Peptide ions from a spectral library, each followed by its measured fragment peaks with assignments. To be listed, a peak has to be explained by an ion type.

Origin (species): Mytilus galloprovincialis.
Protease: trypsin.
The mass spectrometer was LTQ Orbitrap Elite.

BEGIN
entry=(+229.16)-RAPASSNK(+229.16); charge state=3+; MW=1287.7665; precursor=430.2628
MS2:
230.170 | 74 <tag ion>
376.275 | 38 <y1>
440.281 | 100 <b2-NH3>
473.291 | 10 <y2-NH3>
490.318 | 45 <y2>
577.349 | 30 <y3>
608.371 | 26 <b4-NH3>
664.383 | 35 <y4>
695.400 | 12 <b5-NH3>
712.428 | 7 <b5>
735.418 | 24 <y5>
832.466 | 20 <y6>
903.506 | 14 <y7>
END
Probability: 99%

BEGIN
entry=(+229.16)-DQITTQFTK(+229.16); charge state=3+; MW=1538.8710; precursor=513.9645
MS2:
120.081 | 60 <F immonium>
230.171 | 96 <tag ion>
345.199 | 29 <b1>
376.277 | 45 <y1>
459.313 | 23 <y2-H2O>
473.255 | 100 <b2>
477.325 | 32 <y2>
586.342 | 23 <b3>
606.377 | 16 <y3-H2O>
624.392 | 54 <y3>
END
Probability: 98%

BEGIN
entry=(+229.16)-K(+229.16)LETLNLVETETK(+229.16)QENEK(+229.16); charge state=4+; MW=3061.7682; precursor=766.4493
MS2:
230.170 | 100 <tag ion>
376.276 | 35 <y1>
505.317 | 12 <y2>
579.365 | 15 <b6++>
587.425 | 8 <b1>
619.359 | 13 <y3>
748.402 | 24 <y4>
829.553 | 14 <b3>
847.460 | 7 <y10++>
859.437 | 6 <y5-NH3>
876.463 | 29 <y5>
930.594 | 10 <b4>
1043.681 | 7 <b5>
1157.731 | 39 <b6>
1270.807 | 8 <b7>
END
Probability: 99%

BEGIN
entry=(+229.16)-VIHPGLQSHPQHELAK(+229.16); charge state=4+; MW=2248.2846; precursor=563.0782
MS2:
110.071 | 100 <H immonium>
155.082 | 15 <internal PG>
226.118 | 5 <internal PQ>
230.171 | 38 <tag ion>
249.099 | 4 <internal HE-H2O>
267.109 | 6 <internal HE>
301.245 | 10 <a1>
329.239 | 42 <b1>
376.276 | 19 <y1>
414.328 | 8 <a2>
442.324 | 57 <b2>
447.313 | 39 <y2>
451.231 | 3 <internal HELA>
492.221 | 4 <internal PQHE>
551.388 | 14 <a3>
560.398 | 40 <y3>
579.383 | 39 <b3>
620.315 | 7 <internal PGLQSH>
671.430 | 5 <y4-H2O>
689.441 | 30 <y4>
826.493 | 17 <y5>
846.542 | 4 <b6>
1051.614 | 36 <y7>
END
Probability: 99%